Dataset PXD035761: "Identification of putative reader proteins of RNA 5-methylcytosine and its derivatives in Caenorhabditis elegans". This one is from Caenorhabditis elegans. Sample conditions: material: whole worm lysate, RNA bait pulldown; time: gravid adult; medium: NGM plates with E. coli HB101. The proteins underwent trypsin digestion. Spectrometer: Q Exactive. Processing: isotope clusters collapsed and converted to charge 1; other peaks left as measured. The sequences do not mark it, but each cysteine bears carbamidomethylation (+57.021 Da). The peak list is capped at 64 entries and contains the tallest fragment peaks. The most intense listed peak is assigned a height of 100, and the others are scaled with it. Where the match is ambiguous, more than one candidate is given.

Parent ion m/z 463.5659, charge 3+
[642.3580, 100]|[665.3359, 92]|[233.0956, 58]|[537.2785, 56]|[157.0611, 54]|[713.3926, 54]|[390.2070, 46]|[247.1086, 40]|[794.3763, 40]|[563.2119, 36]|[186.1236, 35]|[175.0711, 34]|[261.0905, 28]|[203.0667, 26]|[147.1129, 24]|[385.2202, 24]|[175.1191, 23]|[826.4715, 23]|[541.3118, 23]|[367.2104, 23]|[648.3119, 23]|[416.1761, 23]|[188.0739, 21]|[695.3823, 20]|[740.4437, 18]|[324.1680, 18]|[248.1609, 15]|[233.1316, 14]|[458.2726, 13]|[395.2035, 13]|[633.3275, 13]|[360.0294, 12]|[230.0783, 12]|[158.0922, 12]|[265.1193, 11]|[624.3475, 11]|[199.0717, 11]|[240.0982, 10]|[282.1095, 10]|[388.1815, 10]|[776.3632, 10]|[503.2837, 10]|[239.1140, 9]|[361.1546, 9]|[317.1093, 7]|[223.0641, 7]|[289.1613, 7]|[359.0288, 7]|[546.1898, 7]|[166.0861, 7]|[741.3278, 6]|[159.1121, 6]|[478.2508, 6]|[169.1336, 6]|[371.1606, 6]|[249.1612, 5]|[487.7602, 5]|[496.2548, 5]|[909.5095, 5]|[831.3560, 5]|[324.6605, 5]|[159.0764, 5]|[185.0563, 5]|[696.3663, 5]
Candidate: SDNVM[+15.9949]IATGVHTK
Est. probability: 99%
Modifications: oxidation on M5; Monoisotopic mass: 1387.6766 Da; Precursor mass error: -0.5 ppm; Matched intensity: 39%; Cleavages seen: 10 of 12; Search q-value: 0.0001; Source protein: Acyl-coenzyme A thioesterase 13 (C25H3.3, Q18187); Residues: 127-139; Species: Caenorhabditis elegans
Identified fragments:
[642.3580, 100] "y6"|[665.3359, 92] "?"|[233.0956, 58] "?"|[537.2785, 56] "?"|[157.0611, 54] "?"|[713.3926, 54] "y7"|[390.2070, 46] "?"|[247.1086, 40] "?"|[794.3763, 40] "?"|[563.2119, 36] "b5"|[186.1236, 35] "?"|[175.0711, 34] "a2"|[261.0905, 28] "?"|[203.0667, 26] "b2"|[147.1129, 24] "y1"|[385.2202, 24] "y3"|[175.1191, 23] "?"|[826.4715, 23] "y8"|[541.3118, 23] "y5"|[367.2104, 23] "y3-H2O"|[648.3119, 23] "?"|[416.1761, 23] "b4"|[188.0739, 21] "?"|[695.3823, 20] "y7-H2O"|[740.4437, 18] "?"|[324.1680, 18] "?"|[248.1609, 15] "y2"|[233.1316, 14] "?"|[458.2726, 13] "?"|[395.2035, 13] "internal TGVH"|[633.3275, 13] "?"|[360.0294, 12] "?"|[230.0783, 12] "?"|[158.0922, 12] "?"|[265.1193, 11] "?"|[624.3475, 11] "y6-H2O"|[199.0717, 11] "?"|[240.0982, 10] "?"|[282.1095, 10] "?"|[388.1815, 10] "a4"|[776.3632, 10] "?"|[503.2837, 10] "?"|[239.1140, 9] "?"|[361.1546, 9] "internal NVM[+15.9949]"|[317.1093, 7] "b3"|[223.0641, 7] "?"|[289.1613, 7] "?"|[359.0288, 7] "?"|[546.1898, 7] "b5-NH3"|[166.0861, 7] "?"|[741.3278, 6] "?"|[159.1121, 6] "?"|[478.2508, 6] "y9-H2O++"|[169.1336, 6] "?"|[371.1606, 6] "?"|[249.1612, 5] "?"|[487.7602, 5] "?"|[496.2548, 5] "?"|[909.5095, 5] "y9-CH4SO"|[831.3560, 5] "b8-NH3"|[324.6605, 5] "?"|[159.0764, 5] "?"|[185.0563, 5] "b2-H2O"|[696.3663, 5] "y7-NH3"